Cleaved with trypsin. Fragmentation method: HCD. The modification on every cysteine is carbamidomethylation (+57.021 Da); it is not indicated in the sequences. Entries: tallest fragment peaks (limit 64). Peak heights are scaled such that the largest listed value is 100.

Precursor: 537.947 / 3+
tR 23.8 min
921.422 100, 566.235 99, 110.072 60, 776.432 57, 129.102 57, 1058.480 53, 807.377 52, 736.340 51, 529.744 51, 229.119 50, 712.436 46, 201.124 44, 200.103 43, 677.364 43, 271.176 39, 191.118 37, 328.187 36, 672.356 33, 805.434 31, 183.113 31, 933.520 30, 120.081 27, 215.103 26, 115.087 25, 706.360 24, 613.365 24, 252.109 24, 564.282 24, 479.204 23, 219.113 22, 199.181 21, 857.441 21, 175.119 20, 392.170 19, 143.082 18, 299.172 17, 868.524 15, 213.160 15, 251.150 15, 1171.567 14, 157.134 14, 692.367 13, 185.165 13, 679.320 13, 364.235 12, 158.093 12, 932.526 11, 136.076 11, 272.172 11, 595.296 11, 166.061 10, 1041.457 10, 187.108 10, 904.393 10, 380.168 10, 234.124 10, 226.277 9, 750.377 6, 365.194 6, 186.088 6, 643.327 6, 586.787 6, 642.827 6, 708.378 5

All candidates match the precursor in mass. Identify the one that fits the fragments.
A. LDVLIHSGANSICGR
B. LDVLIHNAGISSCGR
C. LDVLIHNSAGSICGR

The answer is LDVLIHNAGISSCGR, option B. Series b and y, matched ions: 10 for A, 16 for B and 11 for C.

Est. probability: 0.99
Peak identities: y1 175.12; y3 392.17; y4 479.20; y5 566.24; y6 679.32; y7 736.34; y8 807.38; y9 921.42; y10 1058.48; y10++ 529.74; y11 1171.57; y12++ 642.83; y13++ 692.37; b2 229.12; b3 328.19; b9 933.52; y1-NH3 158.09; y9-NH3 904.39; y10-NH3 1041.46; a2 201.12; internal VL-CO 185.17; internal NA 186.09; internal DV-CO 187.11; internal VL 213.16; internal DV 215.10; internal IH 251.15; internal HN 252.11; internal LIH 364.24; internal IHN 365.19; internal HNAG 380.17; imm H 110.07; y12++ iso1 643.33